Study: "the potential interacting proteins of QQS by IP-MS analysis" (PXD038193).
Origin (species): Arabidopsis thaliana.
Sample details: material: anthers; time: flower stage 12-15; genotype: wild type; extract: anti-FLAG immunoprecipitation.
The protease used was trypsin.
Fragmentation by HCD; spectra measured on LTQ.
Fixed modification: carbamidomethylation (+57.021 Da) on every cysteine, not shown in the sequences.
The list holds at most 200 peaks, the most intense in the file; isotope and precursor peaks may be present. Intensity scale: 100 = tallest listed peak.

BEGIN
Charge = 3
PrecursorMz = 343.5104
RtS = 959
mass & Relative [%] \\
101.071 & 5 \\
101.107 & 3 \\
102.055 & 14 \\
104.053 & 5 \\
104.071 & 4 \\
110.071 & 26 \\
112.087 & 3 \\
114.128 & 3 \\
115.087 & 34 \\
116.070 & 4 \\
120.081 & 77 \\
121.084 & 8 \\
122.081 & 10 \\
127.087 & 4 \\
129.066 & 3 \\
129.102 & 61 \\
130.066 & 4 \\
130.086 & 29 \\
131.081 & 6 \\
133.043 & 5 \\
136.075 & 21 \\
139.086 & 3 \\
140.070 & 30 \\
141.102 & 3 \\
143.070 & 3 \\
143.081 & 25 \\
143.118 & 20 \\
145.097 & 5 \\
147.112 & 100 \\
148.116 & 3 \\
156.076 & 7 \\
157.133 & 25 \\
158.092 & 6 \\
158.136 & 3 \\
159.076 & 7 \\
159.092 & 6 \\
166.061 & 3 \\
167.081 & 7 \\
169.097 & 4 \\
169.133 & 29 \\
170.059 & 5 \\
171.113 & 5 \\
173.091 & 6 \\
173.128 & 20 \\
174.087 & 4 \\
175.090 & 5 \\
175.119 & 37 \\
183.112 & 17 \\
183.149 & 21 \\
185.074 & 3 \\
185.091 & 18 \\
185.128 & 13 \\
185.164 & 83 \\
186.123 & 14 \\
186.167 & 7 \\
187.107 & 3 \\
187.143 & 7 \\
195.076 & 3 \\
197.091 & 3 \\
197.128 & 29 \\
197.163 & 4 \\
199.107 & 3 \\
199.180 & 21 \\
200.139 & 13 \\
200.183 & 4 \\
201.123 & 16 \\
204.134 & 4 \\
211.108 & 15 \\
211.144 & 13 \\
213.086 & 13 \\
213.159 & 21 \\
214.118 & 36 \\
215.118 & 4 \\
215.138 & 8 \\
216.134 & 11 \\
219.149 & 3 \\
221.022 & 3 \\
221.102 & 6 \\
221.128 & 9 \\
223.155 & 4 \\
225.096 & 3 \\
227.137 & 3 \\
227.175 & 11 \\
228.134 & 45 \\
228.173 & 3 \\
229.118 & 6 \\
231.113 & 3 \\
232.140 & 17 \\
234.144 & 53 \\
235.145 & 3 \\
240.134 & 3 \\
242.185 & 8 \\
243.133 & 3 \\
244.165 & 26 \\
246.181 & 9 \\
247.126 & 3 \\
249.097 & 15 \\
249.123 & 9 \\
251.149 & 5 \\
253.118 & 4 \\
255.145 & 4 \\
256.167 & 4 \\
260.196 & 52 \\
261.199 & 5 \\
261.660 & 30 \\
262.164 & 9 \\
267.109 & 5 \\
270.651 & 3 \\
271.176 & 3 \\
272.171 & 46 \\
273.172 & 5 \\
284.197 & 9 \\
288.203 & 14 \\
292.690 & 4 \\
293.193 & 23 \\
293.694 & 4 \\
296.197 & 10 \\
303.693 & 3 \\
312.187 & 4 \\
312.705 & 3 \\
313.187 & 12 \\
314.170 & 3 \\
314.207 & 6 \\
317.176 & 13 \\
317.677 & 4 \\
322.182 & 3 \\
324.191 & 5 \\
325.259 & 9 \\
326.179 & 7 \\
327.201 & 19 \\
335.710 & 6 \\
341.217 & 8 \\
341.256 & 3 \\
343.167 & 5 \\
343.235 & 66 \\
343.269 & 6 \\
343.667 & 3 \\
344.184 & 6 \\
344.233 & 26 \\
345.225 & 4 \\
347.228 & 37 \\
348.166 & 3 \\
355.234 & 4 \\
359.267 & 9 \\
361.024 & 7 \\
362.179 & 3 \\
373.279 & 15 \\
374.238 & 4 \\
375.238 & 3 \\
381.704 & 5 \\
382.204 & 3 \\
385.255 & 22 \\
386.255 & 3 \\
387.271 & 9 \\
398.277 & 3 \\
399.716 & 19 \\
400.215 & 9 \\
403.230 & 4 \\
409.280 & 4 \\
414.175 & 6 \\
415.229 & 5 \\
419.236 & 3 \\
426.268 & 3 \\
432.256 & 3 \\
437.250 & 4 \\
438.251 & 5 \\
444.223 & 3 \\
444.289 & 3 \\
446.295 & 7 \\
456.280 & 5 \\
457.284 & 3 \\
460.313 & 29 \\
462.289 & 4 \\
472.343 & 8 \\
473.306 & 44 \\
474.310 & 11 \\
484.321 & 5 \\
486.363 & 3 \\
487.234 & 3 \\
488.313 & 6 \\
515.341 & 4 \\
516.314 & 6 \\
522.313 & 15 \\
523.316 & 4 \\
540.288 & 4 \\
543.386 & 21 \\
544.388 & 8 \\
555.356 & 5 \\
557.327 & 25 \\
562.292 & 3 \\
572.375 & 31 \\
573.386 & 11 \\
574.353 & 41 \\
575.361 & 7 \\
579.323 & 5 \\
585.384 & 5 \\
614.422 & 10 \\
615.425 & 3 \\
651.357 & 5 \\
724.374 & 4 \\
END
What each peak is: 175.119 is y(1) +R; 272.171 is y(2) +P; 385.255 is y(3) +I; 522.313 is y(4) +H; 261.660 is y(4)++; 651.357 is y(5) +E; 326.179 is y(5)++; 399.716 is y(6)++ +F; 158.092 is y(1)-NH3; 255.145 is y(2)-NH3; 317.176 is y(5)-H2O++; 213.086 is b(2)-H2O; 102.055 is a(1); 110.071 is imm(H); 112.087 is imm(R-NH3); 120.081 is imm(F); 121.084 is imm(F) isotope; 262.164 is y(4)++ isotope; 273.172 is y(2) isotope; 317.677 is y(5)-H2O++ isotope; 386.255 is y(3) isotope; 400.215 is y(6)++ isotope; 523.316 is y(4) isotope
Proposed sequence: ETFEHIPR [99%]
Explained intensity: 16%
Residues whose order the peaks leave open: E1-T2